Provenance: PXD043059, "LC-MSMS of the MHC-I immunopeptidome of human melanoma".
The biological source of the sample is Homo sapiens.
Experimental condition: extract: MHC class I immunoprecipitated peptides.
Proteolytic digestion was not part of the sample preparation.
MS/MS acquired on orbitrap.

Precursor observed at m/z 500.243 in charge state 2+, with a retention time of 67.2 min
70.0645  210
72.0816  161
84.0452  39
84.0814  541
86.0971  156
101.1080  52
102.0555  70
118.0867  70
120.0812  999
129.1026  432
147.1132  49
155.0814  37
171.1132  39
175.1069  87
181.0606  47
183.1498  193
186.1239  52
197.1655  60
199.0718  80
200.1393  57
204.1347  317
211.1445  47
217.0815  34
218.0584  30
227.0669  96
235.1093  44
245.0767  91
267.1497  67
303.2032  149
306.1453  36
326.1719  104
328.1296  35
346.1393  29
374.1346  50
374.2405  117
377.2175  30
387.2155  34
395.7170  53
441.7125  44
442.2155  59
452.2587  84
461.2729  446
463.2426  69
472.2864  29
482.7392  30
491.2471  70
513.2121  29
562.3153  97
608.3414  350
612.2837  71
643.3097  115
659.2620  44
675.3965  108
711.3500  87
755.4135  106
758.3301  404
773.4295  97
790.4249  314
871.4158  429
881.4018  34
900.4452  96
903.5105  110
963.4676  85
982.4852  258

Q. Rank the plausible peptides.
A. EDFFSAVGK [firm]

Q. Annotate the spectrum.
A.
147.1132 y1 +K
204.1347 y2 +G
303.2032 y3 +V
374.2405 y4 +A
461.2729 y5 +S
608.3414 y6 +F
755.4135 y7 +F
245.0767 b2 +ED
129.1026 y1-18
186.1239 y2-18
227.0669 b2-18
374.1346 b3-18
102.0555 a1
217.0815 a2
306.1453 int FSA
72.0816 immonium V
84.0452 immonium E-18
84.0814 immonium K-17
101.1080 immonium K
120.0812 immonium F

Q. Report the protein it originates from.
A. Probable RNA-binding protein 23 (RBM23, Q86U06), residues 183 to 191.

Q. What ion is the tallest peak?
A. The peak at m/z 120.0812 belongs to immonium F, i.e. the immonium ion of phenylalanine.